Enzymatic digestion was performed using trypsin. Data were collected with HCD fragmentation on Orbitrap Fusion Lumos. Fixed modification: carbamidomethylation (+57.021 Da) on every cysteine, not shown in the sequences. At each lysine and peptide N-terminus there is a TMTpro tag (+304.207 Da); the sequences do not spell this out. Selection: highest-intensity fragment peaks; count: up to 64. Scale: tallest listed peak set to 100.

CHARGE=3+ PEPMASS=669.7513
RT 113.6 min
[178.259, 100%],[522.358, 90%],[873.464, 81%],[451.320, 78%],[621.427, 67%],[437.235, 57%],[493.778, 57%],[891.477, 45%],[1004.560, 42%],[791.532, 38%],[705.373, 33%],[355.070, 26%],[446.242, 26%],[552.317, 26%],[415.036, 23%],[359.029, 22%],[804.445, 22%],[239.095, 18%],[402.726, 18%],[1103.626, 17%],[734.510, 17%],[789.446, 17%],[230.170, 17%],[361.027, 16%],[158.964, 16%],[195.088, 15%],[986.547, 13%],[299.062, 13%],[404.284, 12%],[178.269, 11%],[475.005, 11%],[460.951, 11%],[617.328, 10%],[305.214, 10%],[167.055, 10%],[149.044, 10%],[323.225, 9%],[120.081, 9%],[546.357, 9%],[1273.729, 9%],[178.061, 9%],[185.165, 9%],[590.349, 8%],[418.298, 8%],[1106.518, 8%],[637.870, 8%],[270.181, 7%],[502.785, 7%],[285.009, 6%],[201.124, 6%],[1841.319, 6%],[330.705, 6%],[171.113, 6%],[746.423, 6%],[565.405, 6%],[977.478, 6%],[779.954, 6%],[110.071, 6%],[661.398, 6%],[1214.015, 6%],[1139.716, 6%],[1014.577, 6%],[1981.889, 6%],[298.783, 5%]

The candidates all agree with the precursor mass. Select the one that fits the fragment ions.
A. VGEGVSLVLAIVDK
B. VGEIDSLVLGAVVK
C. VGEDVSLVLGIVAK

C, that is, VGEDVSLVLGIVAK. Matched b and y ions: 4 for A, 3 for B and 13 for C.

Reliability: 99%
Peak identities: 451.320 y1; 522.358 y2; 621.427 y3; 734.510 y4; 791.532 y5; 404.284 b1; 590.349 b3; 705.373 b4; 804.445 b5; 891.477 b6; 1004.560 b7; 1103.626 b8; 1273.729 b10; 873.464 b6-H2O; 986.547 b7-H2O; 171.113 internal LG; 201.124 internal SL; 270.181 internal VLG; 305.214 tag ion